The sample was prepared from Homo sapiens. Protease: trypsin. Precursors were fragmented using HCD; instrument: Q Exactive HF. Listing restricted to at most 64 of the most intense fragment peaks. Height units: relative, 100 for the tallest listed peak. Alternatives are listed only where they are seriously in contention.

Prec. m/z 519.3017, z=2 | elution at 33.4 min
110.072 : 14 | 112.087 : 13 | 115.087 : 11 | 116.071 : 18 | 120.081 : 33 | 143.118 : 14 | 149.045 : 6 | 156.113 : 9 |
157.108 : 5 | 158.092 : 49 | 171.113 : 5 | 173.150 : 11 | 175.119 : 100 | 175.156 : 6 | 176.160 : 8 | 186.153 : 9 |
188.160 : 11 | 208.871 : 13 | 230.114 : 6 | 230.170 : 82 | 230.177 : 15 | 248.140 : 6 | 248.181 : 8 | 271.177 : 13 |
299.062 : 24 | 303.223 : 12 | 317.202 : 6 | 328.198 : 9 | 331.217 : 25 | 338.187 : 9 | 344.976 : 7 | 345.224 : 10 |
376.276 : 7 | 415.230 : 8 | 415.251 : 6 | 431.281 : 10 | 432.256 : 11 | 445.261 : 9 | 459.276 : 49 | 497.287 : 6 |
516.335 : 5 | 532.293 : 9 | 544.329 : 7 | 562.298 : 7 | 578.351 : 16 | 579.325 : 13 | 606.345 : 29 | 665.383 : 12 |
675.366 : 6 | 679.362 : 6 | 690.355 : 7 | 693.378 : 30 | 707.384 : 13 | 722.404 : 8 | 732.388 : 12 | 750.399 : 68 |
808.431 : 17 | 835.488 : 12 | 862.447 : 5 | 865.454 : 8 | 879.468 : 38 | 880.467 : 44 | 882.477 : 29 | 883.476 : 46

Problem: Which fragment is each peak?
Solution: y1 (175.119), y3 (345.224), y4 (432.256), y5 (579.325), y6 (707.384), b1 (331.217), b2 (459.276), b3 (606.345), b4 (693.378), b5 (750.399), y1-H2O (157.108), y1-NH3 (158.092), y2-NH3 (271.177), y3-NH3 (328.198), y4-NH3 (415.230), y5-NH3 (562.298), y6-NH3 (690.355), b4-H2O (675.366), b5-H2O (732.388), a1 (303.223), a2 (431.281), a3 (578.351), a4 (665.383), a5 (722.404), internal-GL-CO (143.118), internal-GL (171.113), imm(R-NH3) (112.087), imm(F) (120.081), cleaved tag (230.170)

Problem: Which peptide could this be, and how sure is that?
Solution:
#1 [+229.1629]-TQFSGLR (99%)

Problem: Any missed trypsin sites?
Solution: Zero missed sites.

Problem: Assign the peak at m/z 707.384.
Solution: The peak at m/z 707.384 is assigned to y6, which represents the last 6 residues (QFSGLR), charge 1+.